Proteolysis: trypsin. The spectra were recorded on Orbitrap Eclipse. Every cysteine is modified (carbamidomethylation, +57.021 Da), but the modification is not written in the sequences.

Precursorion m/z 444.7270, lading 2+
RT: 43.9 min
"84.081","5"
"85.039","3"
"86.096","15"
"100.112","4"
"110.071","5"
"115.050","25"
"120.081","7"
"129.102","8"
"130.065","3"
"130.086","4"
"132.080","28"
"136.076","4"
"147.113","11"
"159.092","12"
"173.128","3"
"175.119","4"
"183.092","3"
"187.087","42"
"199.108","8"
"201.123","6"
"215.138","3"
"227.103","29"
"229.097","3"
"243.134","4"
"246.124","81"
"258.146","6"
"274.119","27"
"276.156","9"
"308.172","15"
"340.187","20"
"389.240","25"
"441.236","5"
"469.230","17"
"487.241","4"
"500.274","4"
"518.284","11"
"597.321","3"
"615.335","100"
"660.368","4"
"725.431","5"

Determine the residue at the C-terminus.
Lysine, i.e. K.

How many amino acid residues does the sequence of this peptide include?
It has 7 residues.

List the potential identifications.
{"SWPELEK": "99%"}

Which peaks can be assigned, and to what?
Imm-K-NH3 = 84.081 | Imm-L/I = 86.096 | y1-H2O = 129.102 | y1-NH3 = 130.086 | y1 = 147.113 | Imm-W = 159.092 | int PE-CO = 199.108 | int EL-CO = 215.138 | int PE = 227.103 | int EL = 243.134 | a2 = 246.124 | y2-H2O = 258.146 | b2 = 274.119 | y2 = 276.156 | y5²⁺ = 308.172 | int PEL = 340.187 | y3 = 389.240 | int PELE = 469.230 | y4-H2O = 500.274 | y4 = 518.284 | y5-H2O = 597.321 | y5 = 615.335